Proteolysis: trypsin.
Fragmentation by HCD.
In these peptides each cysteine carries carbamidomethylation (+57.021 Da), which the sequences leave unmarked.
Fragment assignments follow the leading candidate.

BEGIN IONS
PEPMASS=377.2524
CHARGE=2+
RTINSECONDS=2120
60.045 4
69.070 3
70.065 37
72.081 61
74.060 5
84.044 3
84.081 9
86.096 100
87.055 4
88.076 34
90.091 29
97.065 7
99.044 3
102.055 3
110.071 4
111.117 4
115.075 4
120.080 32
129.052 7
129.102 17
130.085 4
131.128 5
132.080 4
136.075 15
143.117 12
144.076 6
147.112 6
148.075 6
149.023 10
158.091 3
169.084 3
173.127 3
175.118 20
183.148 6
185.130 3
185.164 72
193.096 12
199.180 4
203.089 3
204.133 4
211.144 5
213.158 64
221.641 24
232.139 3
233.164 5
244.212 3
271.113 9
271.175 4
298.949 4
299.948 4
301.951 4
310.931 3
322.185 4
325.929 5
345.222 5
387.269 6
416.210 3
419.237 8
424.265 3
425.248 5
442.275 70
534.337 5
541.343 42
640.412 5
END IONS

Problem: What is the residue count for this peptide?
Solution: Residue count: 7.

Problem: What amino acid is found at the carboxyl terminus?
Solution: That is arginine (R).

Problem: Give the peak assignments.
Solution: 86.096 = imm(L/I), 185.164 = a2, 442.275 = y4, 213.158 = b2, 72.081 = imm(V), 541.343 = y5, 70.065 = imm(P), 221.641 = y4++, 175.118 = y1, 183.148 = PL-CO internal, 345.222 = y3, 640.412 = y6, 425.248 = y4-NH3, 211.144 = PL internal, 271.175 = y5++, 232.139 = y2, 158.091 = y1-NH3, 424.265 = y4-H2O

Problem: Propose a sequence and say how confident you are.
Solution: LVVPLGR (near certain)